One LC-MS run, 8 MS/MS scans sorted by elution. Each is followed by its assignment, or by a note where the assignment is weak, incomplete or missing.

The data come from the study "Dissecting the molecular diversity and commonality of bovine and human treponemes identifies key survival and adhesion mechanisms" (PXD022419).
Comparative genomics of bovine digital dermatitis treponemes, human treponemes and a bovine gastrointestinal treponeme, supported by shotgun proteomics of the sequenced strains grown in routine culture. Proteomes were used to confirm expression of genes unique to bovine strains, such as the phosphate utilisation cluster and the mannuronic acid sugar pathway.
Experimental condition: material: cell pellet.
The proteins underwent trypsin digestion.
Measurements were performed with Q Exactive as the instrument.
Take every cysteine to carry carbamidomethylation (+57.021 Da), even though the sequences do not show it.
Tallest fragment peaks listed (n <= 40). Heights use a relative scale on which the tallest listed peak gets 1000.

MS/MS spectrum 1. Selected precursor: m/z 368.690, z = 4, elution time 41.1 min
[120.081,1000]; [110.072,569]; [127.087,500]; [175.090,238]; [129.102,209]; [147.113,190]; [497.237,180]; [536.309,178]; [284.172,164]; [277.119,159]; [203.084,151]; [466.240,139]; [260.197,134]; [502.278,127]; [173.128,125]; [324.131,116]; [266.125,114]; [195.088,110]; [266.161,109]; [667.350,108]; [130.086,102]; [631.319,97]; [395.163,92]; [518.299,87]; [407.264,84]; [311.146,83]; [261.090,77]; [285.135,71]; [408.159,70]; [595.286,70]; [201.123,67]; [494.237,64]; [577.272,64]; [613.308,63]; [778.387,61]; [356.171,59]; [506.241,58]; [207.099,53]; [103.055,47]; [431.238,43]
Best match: AGHEVTVFEAFHK (prob. 0.99)
Interpreted peaks: 110.072: imm H, 120.081: imm F, 129.102: y1-18, 130.086: y1-17, 147.113: y1, 173.128: internal VT-28, 195.088: internal GH, 201.123: internal VT, 266.125: b3, 266.161: y2-18, 277.119: internal FE, 284.172: y2, 285.135: internal FH, 324.131: internal GHE, 356.171: internal AFH, 395.163: b4, 431.238: y3, 466.240: a5, 494.237: b5, 502.278: y4, 577.272: b6-18, 595.286: b6, 613.308: y5-18, 631.319: y5, 778.387: y6

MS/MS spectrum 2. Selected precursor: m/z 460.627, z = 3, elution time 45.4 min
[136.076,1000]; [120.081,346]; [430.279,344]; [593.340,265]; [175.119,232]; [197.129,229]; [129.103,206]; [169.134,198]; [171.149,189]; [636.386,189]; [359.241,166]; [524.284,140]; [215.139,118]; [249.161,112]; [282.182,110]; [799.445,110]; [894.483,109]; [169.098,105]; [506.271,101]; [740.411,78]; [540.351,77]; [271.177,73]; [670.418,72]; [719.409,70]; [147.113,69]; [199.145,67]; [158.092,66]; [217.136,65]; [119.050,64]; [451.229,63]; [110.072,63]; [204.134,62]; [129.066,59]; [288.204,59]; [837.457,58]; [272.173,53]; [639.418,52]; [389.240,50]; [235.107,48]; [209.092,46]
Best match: KLVAQVAPALLEK (prob. 0.90)
Interpreted peaks: 129.103: y1-18, 147.113: y1, 389.240: y3, 540.351: b5, 639.418: b6, 670.418: y6
Further peaks fit a co-eluting peptide: EINKGPFYAALR, 3+, precursor 460.26. Ions: 175.119: y1, 288.204: y2, 359.241: y3, 430.279: y4, 593.340: y5, 740.411: y6, 837.457: y7, 894.483: y8

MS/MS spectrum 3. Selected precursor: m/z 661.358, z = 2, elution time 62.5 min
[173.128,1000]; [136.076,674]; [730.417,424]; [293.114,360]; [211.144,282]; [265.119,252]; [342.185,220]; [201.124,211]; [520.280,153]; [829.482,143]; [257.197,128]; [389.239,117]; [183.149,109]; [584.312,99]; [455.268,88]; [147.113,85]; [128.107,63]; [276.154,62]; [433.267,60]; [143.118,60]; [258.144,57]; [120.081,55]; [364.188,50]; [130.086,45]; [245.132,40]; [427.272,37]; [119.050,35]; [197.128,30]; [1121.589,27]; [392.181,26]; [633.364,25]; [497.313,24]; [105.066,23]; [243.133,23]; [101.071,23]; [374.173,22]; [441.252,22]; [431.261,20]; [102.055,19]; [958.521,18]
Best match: SIYEVPLMLEK (prob. 0.99)
Interpreted peaks: 102.055: imm E, 130.086: y1-17, 136.076: imm Y, 147.113: y1, 173.128: a2, 183.149: internal PL-28, 197.128: internal VP, 201.124: b2, 211.144: internal PL, 243.133: internal LE, 245.132: internal LM, 258.144: y2-18, 265.119: internal YE-28, 276.154: y2, 293.114: internal YE, 342.185: internal PLM, 364.188: b3, 374.173: internal MLE, 389.239: y3, 392.181: internal YEV, 441.252: internal VPLM, 455.268: internal PLML, 520.280: y4, 584.312: internal PLMLE, 633.364: y5, 730.417: y6, 829.482: y7, 958.521: y8, 1121.589: y9

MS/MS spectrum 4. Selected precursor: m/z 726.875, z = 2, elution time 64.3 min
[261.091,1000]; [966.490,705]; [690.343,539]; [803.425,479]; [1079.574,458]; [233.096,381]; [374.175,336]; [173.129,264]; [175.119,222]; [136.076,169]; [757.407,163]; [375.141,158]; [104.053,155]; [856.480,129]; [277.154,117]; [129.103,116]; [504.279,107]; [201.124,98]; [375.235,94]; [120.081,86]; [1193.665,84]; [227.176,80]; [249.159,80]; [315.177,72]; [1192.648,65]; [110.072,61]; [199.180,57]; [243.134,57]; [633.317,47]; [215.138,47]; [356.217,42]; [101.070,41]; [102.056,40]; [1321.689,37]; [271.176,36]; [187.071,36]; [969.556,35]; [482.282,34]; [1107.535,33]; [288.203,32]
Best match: MEILYLGEESLR (prob. 0.99)
Interpreted peaks: 102.056: imm E, 104.053: imm M, 136.076: imm Y, 175.119: y1, 187.071: internal GE, 199.180: internal IL-28, 215.138: internal EI-28, 227.176: internal IL, 233.096: a2, 243.134: internal EI, 249.159: internal LY-28, 261.091: b2, 271.176: y2-17, 277.154: internal LY, 288.203: y2, 356.217: internal EIL, 374.175: b3, 375.235: y3, 504.279: y4, 633.317: y5, 690.343: y6, 803.425: y7, 966.490: y8, 1079.574: y9, 1192.648: y10, 1321.689: y11
Further peaks fit a co-eluting peptide: TVDSLKGQYDVLVGAFHLGR, 3+, precursor 725.72. Ions: 201.124: b2, 482.282: y4, 757.407: y7, 856.480: y8, 1107.535: b10

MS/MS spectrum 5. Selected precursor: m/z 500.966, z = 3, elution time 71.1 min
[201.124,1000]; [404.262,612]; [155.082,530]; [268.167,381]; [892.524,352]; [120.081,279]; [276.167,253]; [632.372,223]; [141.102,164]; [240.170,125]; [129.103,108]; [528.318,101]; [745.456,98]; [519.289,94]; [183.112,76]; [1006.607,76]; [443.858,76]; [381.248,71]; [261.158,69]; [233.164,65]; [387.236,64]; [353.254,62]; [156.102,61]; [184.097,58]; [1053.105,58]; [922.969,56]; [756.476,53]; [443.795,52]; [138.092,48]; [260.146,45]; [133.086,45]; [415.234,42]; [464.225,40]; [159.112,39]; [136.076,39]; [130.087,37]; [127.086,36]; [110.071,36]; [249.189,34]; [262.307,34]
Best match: DLPGIIFIIDTRK (prob. 0.65) / DLPGILFIIDTRK (prob. 0.25)
Interpreted peaks for the leading candidate: 120.081: imm F, 127.086: internal PG-28, 129.103: y1-18, 130.087: y1-17, 155.082: internal PG, 201.124: a2, 233.164: internal IF-28, 260.146: y4^2+, 261.158: internal IF, 268.167: internal LPG, 381.248: internal LPGI, 387.236: y3-17, 404.262: y3, 519.289: y4, 528.318: internal PGIIF, 632.372: y5, 745.456: y6, 892.524: y7

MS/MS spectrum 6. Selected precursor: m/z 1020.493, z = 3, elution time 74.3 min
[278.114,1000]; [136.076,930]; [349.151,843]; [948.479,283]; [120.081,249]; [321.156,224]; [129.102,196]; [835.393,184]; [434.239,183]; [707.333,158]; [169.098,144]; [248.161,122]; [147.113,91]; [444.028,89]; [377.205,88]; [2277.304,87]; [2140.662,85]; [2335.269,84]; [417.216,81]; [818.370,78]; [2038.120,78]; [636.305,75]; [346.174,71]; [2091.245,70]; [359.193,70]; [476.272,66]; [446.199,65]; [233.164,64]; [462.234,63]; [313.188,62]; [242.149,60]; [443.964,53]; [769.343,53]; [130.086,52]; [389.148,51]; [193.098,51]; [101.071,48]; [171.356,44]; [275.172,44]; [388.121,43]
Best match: GGYAIPAYNFNNM[Oxidation]EQLQAIIQACVETK (prob. 0.90)
Interpreted peaks: 101.071: imm Q, 120.081: imm F, 129.102: y1-18, 130.086: y1-17, 136.076: imm Y, 147.113: y1, 169.098: internal PA, 242.149: internal QL, 248.161: y2, 278.114: b3, 313.188: internal LQA, 321.156: a4, 349.151: b4, 359.193: y3-18, 377.205: y3, 389.148: internal CVE, 434.239: a5, 462.234: b5, 476.272: y4, 636.305: y5, 707.333: y6, 818.370: y7-17, 835.393: y7, 948.479: y8

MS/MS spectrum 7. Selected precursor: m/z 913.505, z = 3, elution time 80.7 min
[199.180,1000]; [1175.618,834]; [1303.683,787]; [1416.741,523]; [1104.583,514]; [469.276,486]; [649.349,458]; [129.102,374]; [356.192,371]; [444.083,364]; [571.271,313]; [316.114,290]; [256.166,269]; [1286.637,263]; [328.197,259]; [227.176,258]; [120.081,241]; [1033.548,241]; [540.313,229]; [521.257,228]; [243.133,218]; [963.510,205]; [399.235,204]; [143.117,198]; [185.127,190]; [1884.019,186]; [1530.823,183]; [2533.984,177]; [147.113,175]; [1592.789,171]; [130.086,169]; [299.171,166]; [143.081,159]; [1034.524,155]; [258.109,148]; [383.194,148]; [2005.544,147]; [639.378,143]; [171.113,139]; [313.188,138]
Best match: AAIEEGIVAGGGLALIQAAAALEKADTSK (prob. 0.90)
Interpreted peaks: 129.102: y1-18, 130.086: y1-17, 143.081: b2, 147.113: y1, 256.166: b3, 299.171: internal GGLA, 313.188: internal IQA, 316.114: internal EEG, 521.257: y5, 571.271: b6, 649.349: y6, 1033.548: y10, 1104.583: y11, 1175.618: y12, 1303.683: y13

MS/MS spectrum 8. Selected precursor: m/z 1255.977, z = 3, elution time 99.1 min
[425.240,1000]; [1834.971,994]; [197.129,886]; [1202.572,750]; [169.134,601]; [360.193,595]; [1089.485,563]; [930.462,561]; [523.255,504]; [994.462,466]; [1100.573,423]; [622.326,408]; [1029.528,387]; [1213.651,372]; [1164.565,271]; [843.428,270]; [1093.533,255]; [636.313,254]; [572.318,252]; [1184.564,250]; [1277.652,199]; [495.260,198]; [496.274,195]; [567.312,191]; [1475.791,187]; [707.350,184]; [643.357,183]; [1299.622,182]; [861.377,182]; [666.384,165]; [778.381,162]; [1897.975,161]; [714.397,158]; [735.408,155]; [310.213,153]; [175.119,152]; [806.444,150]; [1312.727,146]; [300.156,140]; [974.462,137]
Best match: MSGVQTQEIDLPVLDAAVPVYYVIAVSEAASNLM[Oxidation]R (prob. 0.90)
Interpreted peaks: 175.119: y1, 300.156: internal LDA, 310.213: internal LPV, 360.193: internal PVY, 425.240: internal DLPV, 496.274: internal PVLDA, 523.255: internal PVYY, 567.312: internal PVLDAA, 572.318: y5-64, 622.326: internal PVYYV, 636.313: y5, 707.350: y6, 735.408: internal PVYYVI, 778.381: y7, 843.428: y8-64, 861.377: b8, 930.462: y9-64, 974.462: b9, 994.462: y9, 1029.528: y10-64, 1089.485: b10, 1093.533: y10, 1100.573: y11-64, 1164.565: y11, 1184.564: b11-18, 1202.572: b11, 1213.651: y12-64, 1277.652: y12, 1299.622: b12, 1312.727: y13-64, 1475.791: y14-64, 1834.971: y17-64